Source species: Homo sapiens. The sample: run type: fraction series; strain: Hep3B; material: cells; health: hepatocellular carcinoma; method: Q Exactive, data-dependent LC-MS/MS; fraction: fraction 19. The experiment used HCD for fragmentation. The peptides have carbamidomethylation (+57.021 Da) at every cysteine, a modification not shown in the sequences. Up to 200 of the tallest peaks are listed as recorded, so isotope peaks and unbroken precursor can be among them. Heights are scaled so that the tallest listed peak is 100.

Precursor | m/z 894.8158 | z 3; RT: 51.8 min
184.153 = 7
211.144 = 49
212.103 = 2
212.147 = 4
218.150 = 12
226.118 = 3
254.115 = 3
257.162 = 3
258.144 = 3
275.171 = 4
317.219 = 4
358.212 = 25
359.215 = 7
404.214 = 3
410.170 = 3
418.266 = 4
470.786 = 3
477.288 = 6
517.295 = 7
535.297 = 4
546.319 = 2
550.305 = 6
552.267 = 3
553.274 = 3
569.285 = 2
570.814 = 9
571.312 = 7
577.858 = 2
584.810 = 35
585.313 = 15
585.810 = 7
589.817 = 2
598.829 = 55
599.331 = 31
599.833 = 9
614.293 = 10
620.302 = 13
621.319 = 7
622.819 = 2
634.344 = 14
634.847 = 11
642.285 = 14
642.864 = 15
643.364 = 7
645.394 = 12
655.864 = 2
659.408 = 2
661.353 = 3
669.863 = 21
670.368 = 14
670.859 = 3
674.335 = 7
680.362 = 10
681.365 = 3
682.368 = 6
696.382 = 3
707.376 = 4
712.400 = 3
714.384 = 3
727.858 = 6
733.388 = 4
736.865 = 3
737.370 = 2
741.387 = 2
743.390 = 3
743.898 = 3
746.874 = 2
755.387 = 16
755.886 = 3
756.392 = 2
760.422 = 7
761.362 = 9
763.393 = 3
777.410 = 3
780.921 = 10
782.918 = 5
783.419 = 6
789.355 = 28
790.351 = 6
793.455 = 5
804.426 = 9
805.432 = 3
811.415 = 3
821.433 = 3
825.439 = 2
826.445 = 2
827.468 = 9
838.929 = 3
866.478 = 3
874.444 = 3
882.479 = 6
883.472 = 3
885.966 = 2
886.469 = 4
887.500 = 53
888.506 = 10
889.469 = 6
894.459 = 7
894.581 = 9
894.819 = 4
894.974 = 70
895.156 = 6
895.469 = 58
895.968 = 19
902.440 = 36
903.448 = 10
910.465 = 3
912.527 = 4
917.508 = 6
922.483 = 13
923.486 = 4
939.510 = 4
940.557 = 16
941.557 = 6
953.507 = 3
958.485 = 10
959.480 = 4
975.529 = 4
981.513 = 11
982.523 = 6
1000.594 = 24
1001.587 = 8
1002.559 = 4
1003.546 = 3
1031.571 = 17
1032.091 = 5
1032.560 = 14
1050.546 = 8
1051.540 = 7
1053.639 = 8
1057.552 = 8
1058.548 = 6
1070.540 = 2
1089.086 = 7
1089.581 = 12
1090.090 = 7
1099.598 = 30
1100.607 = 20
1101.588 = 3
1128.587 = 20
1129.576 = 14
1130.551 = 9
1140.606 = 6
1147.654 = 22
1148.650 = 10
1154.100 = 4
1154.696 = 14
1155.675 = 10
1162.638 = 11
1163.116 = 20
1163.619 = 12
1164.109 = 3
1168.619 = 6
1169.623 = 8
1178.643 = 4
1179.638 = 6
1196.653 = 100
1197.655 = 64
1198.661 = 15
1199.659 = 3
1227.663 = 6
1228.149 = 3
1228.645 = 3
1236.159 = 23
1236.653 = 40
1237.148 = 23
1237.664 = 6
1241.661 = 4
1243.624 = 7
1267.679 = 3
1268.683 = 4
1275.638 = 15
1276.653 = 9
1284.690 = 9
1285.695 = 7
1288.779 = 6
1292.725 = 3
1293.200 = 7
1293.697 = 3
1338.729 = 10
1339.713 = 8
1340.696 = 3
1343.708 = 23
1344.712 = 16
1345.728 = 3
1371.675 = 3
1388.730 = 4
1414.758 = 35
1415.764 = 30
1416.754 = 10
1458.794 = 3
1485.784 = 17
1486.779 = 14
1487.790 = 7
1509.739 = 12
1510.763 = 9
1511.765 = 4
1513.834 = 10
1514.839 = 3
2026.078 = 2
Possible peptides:
1) PLFFDLALNHVAFPPLEDKLEQK selected as M+1	0.90
Calculated monoisotopic mass: 2680.4265 Da
Share of listed intensity explained: 49%
Species: Homo sapiens
Neutral mass: 2681.426 Da (M+1 peak)
Order taken from the database: P1-L2, Q22-K23
Assigned peaks:
211.144  b2
212.147  b2 13C
257.162  y2-H2O
258.144  y2-NH3
275.171  y2
358.212  b3
359.215  b3 13C
404.214  y3
410.170  int. FFD
517.295  y4
550.305  y9++
552.267  int. PPLED
553.274  int. PPLED 13C
584.810  b10++
585.313  b10++ 13C
585.810  b10++ 13C2
589.817  y10-H2O++
598.829  y10++
599.331  y10++ 13C
599.833  y10++ 13C2
620.302  b5
634.344  b11++
634.847  b11++ 13C
645.394  y5
661.353  b12-NH3++
669.863  b12++
670.368  b12++ 13C
680.362  int. PPLEDK
681.365  int. PPLEDK 13C
733.388  b6
743.390  b13++
743.898  b13++ 13C
760.422  y6
782.918  b14-H2O++
783.419  b14-NH3++
804.426  b7
805.432  b7 13C
874.444  y15-NH3++
889.469  y7
917.508  b8
939.510  y16++
1002.559  y8
1031.571  b9
1089.086  y19++
1089.581  y19++ 13C
1090.090  y19++ 13C2
1099.598  y9
1100.607  y9 13C
1154.100  y20-NH3++
1162.638  y20++
1168.619  b10
1169.623  b10 13C
1178.643  y10-H2O
1179.638  y10-NH3
1196.653  y10
1197.655  y10 13C
1198.661  y10 13C2
1199.659  y10 13C3
1227.663  y21-NH3++
1236.159  y21++
1236.653  y21++ 13C
1237.148  y21++ 13C2
1267.679  b11
1268.683  b11 13C
1338.729  b12
1343.708  y11
1344.712  y11 13C
1414.758  y12
1415.764  y12 13C
1485.784  b13
1486.779  b13 13C
1487.790  b13 13C2
1513.834  y13
1514.839  y13 13C